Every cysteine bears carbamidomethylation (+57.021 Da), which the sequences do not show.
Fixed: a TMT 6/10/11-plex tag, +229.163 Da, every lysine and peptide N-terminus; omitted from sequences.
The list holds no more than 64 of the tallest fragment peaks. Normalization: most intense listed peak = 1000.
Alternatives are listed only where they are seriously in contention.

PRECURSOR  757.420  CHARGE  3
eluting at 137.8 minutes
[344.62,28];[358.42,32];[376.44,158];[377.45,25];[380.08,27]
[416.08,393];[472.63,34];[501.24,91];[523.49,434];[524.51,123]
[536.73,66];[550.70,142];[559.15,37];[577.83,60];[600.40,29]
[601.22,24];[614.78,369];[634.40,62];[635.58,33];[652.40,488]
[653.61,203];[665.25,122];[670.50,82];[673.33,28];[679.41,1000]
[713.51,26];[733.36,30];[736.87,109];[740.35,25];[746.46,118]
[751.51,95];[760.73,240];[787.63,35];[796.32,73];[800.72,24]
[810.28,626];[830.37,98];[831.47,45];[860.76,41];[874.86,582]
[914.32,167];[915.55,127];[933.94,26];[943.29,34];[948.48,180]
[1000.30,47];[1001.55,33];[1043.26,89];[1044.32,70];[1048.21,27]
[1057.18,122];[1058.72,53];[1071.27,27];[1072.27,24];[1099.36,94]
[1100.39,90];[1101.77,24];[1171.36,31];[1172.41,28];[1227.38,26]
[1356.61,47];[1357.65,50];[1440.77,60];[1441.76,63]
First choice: RLSEDLGVQEYVEFK 0.99
Elemental formula: C97[13C]8H166N22[15N]2O31 | Theoretical neutral mass: 2269.2360 Da | Bonds covered: 9 of 14 | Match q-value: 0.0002 | Source protein: GDP-Man:Man(3)GlcNAc(2)-PP-Dol alpha-1,2-mannosyltransferase (ALG11, Q2TAA5) | Observed mass: 2269.238 Da
What each peak is: b12++ = 810.28 | b13++ = 874.86 | y3 = 652.40 | y2 = 523.49 | b5++ = 416.08 | b9++ = 614.78 | b11++ = 760.73 | b14++ = 948.48 | y5 = 914.32 | y1 or y4++ = 376.44 | b8++ = 550.70 | y2 M+1 = 524.51 | b5 = 830.37 | b8 = 1099.36 | b7++ = 501.24 | y6 = 1043.26 | y6 M+1 = 1044.32 | y10 M+1 = 1441.76 | y3-H2O = 634.40 | y10 = 1440.77 | b10 = 1356.61 | b5 M+1 = 831.47 | y3-H2O M+1 = 635.58 | y4-H2O = 733.36

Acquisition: Biological source: Homo sapiens. Experimental condition: run type: fraction series; material: hiPSC-derived pancreatic endocrine cells and adult pancreatic islets (mixed in TMT pool); extract: basic pH reversed-phase peptide fraction. enzyme=trypsin. These are CID spectra acquired on Orbitrap Fusion. Fragment masses are of low resolution, good to about 0.5 m/z.